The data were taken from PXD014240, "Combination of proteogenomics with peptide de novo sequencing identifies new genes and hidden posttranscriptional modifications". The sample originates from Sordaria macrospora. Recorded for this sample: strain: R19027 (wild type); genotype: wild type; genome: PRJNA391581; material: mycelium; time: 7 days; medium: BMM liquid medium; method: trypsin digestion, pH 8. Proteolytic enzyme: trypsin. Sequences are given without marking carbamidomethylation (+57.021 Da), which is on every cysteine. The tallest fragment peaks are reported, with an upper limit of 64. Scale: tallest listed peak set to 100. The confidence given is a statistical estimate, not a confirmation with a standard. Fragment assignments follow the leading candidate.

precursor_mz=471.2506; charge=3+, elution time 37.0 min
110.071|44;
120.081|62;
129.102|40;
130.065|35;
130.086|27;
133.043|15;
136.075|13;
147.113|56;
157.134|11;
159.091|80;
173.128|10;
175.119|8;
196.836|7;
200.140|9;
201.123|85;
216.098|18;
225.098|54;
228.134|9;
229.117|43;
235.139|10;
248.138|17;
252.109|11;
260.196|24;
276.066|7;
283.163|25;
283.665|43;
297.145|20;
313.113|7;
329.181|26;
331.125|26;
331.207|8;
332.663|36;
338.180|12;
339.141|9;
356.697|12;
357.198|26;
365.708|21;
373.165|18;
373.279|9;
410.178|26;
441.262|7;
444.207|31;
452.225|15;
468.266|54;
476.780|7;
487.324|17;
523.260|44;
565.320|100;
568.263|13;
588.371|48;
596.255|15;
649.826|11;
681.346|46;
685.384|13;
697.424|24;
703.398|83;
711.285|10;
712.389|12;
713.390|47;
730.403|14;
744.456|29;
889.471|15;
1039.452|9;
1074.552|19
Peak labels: 147.11: y1, 260.20: y2, 373.28: y3, 487.32: y4, 588.37: y5, 703.40: y6, 889.47: y7, 1074.55: y9, 649.83: y11++, 201.12: b2, 338.18: b3, 452.23: b4, 523.26: b5, 1039.45: b9, 129.10: y1-H2O, 130.09: y1-NH3, 685.38: y6-H2O, 568.26: b10-NH3++, 173.13: a2, 313.11: internal-DTN-H2O, 329.18: internal-TNL, 331.13: internal-DTN, 339.14: internal-SHN, 410.18: internal-SHNA, 444.21: internal-DTNL, 110.07: immonium H, 159.09: immonium W
ID: ISHNAWDTNLIK
Conf.: firm
Modified residues: none
Chemical formula: C63H98N18O19
Calculated mass: 1410.7256 Da
Cleavages seen: 11 of 11
Organism: Sordaria macrospora
Residues the ladder does not order: none
Probably mixed in: DIFPHVGR, 2+, precursor 470.75. Ions: 175.12: y1, 229.12: b2, 331.21: y3, 468.27: y4, 565.32: y5, 712.39: y6